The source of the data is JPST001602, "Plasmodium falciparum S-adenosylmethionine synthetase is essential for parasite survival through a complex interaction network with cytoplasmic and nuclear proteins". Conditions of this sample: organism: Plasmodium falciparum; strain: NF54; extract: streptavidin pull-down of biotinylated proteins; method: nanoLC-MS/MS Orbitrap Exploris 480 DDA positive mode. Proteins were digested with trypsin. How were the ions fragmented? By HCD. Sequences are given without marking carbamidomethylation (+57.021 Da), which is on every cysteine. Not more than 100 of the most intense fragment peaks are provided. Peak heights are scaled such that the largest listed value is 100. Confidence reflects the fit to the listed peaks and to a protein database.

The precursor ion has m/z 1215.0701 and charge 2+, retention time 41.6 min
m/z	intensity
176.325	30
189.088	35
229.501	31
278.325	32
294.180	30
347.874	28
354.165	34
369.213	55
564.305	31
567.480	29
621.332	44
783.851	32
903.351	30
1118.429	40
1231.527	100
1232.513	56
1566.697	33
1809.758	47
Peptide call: FSDEGTHESQISFTIEGPLTSF 90%
Calculated mass: 2428.1071 Da
Share of listed intensity explained: 60%
Backbone bonds with an ion: 7 of 21
Residues whose order the peaks leave open: F1-E8, S9-Q10, S12-T14, I15-E16, P18-L19, T20-F22
Fragment matches: 189.09 internal TS | 354.17 y3 | 369.21 internal GPLT | 564.31 y5 | 621.33 y6 | 783.85 b14^2 | 903.35 b8 | 1118.43 b10 | 1231.53 b11 | 1566.70 b14